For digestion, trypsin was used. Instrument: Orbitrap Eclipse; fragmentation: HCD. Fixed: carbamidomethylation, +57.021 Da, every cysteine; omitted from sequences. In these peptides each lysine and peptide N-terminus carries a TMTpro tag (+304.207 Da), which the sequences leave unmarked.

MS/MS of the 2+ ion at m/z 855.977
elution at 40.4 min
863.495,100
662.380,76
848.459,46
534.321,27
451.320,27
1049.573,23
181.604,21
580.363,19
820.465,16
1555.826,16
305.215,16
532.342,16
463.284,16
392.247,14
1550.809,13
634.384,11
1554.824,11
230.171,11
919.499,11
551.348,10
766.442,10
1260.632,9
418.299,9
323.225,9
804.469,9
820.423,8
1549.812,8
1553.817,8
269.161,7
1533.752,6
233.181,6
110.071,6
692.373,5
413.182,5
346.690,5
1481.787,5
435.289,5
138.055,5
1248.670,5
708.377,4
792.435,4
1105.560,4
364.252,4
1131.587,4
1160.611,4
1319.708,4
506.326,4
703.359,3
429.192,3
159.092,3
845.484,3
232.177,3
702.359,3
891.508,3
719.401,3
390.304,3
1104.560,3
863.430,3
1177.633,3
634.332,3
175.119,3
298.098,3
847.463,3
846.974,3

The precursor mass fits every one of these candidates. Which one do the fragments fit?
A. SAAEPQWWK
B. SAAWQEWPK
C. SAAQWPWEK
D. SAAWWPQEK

Selected: C, SAAQWPWEK.

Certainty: 0.99
Assigned peaks: immonium W at 159.092; intact tag at 305.215; a1 at 364.252; b1 at 392.247; internal PWE at 413.182; a2 at 435.289; y1 at 451.320; b2 at 463.284; a3 at 506.326; b3 at 534.321; y2 at 580.363; a4 at 634.384; b4 at 662.380; y3 at 766.442; a5 at 820.465; y4-H2O at 845.484; precursor-H2O 2+ at 846.974; precursor-NH3 2+ at 847.463; b5 at 848.459; y4 at 863.495; y5 at 1049.573; b7 at 1131.587; y6-NH3 at 1160.611; y6 at 1177.633; y7 at 1248.670; b8 at 1260.632; y8 at 1319.708